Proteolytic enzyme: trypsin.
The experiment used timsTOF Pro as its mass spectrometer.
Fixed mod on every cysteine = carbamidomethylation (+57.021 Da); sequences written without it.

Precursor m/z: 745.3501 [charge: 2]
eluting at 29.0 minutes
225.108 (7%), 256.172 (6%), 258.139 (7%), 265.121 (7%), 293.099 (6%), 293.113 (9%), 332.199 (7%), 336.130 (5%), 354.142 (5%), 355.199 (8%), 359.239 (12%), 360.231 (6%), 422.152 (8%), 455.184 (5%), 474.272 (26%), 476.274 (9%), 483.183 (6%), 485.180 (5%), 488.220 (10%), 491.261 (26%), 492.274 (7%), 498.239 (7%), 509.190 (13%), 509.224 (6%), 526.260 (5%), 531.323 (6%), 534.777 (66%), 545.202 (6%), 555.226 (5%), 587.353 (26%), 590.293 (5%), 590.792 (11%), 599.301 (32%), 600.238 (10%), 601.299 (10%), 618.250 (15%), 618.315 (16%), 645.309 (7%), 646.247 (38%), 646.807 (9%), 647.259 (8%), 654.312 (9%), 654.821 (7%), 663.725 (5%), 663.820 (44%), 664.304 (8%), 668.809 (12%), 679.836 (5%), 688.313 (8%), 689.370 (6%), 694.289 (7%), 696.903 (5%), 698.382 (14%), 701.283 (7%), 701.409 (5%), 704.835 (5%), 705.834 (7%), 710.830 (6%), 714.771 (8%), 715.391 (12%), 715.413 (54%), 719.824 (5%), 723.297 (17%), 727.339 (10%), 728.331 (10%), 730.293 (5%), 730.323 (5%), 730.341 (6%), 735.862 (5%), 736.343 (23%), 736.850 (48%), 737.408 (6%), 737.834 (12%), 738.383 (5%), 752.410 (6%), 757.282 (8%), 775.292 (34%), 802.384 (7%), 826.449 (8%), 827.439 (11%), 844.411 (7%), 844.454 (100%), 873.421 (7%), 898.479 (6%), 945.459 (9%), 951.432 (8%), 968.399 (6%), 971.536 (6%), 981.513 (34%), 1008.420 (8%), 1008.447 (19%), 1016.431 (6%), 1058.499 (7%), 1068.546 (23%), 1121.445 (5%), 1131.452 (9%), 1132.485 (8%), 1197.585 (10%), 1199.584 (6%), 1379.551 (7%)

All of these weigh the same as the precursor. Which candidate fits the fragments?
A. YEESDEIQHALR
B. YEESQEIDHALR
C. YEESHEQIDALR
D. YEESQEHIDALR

Choose C, YEESHEQIDALR. Matching the b and y ions to the spectrum gives 12 for A, 12 for B, 19 for C and 15 for D.

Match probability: 99%
Peak identities: 265.121 (a2), 293.113 (b2), 336.130 (internal ESH-H2O), 354.142 (internal ESH), 359.239 (y3), 422.152 (b3), 474.272 (y4), 483.183 (internal EESH), 491.261 (y8^2), 509.190 (b4), 526.260 (y9-NH3^2), 534.777 (y9^2), 587.353 (y5), 590.293 (y10-H2O^2), 590.792 (y10-NH3^2), 599.301 (y10^2), 618.250 (a5), 646.247 (b5), 654.821 (y11-H2O^2), 663.820 (y11^2), 698.382 (y6-NH3), 715.413 (y6), 736.343 (p-H2O^2), 757.282 (b6-H2O), 775.292 (b6), 826.449 (y7-H2O), 844.454 (y7), 981.513 (y8), 1016.431 (b8), 1068.546 (y9), 1131.452 (b9), 1197.585 (y10)